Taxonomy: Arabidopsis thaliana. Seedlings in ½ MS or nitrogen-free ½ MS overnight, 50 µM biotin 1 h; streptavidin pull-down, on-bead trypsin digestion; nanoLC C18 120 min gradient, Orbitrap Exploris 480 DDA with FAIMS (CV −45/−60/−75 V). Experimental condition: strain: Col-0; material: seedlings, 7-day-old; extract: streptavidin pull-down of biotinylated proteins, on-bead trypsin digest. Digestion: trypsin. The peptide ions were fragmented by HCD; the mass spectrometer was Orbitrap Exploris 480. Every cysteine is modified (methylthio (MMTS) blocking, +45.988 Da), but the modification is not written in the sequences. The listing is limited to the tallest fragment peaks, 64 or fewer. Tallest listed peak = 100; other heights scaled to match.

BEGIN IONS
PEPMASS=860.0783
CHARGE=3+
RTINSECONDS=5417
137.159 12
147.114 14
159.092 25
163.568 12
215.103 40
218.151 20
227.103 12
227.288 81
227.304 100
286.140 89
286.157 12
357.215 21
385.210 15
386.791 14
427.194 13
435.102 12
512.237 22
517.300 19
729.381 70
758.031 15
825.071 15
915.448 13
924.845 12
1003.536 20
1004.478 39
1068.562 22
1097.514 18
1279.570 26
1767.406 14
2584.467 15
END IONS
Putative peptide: VDAVWPGW(kyn)GHASENPELPDALDAK
Estimated confidence: 35%
What each peak is:
147.114 y1
218.151 y2
517.300 y5
729.381 y7
1068.562 y10
1004.478 y19++
1097.514 y20++
215.103 b2
286.140 b3
385.210 b4
915.448 b8
357.215 a4
227.103 internal PE
286.157 internal VW
512.237 internal PDALD
159.092 immonium W